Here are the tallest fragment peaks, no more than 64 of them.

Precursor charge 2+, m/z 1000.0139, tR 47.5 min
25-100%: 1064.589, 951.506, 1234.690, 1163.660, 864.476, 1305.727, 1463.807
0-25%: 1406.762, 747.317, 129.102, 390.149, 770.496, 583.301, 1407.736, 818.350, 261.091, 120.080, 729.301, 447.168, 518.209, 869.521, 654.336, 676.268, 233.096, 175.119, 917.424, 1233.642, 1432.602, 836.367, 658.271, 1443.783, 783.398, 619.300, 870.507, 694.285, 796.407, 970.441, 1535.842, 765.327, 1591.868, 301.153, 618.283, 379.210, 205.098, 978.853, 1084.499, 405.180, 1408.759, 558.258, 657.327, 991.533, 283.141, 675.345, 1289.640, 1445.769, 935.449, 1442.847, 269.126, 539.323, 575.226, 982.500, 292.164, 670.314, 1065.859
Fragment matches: [(175.119, "y1"), (379.210, "y3"), (583.301, "y5"), (654.336, "y6"), (864.476, "y8"), (951.506, "y9"), (1064.589, "y10"), (1163.660, "y11"), (1234.690, "y12"), (1305.727, "y13"), (1463.807, "y15"), (1591.868, "y17"), (261.091, "b2"), (694.285, "b7"), (765.327, "b8"), (836.367, "b9"), (390.149, "b3-H2O"), (447.168, "b4-H2O"), (518.209, "b5-H2O"), (575.226, "b6-H2O"), (676.268, "b7-H2O"), (747.317, "b8-H2O"), (818.350, "b9-H2O"), (917.424, "b10-H2O"), (233.096, "a2"), (205.098, "internal FG"), (301.153, "internal AGTA"), (120.080, "imm F")]
First choice: EMFGAGTAAVISPIAGFGFR 99%
PTMs: none
Calculated mass: 1998.0033 Da
Intensity explained: 72%
Backbone bonds with an ion: 13 of 19
Protein: Branched-chain-amino-acid aminotransferase (Celly_0337, F0RHR3)

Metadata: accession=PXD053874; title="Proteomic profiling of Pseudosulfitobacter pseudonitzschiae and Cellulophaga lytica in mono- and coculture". Species listed for the study: Cellulophaga lytica and Pseudosulfitobacter pseudonitzschiae. Proteins were cut into peptides with trypsin. The fragmentation method was HCD, and the measurements were made on Orbitrap Exploris 480.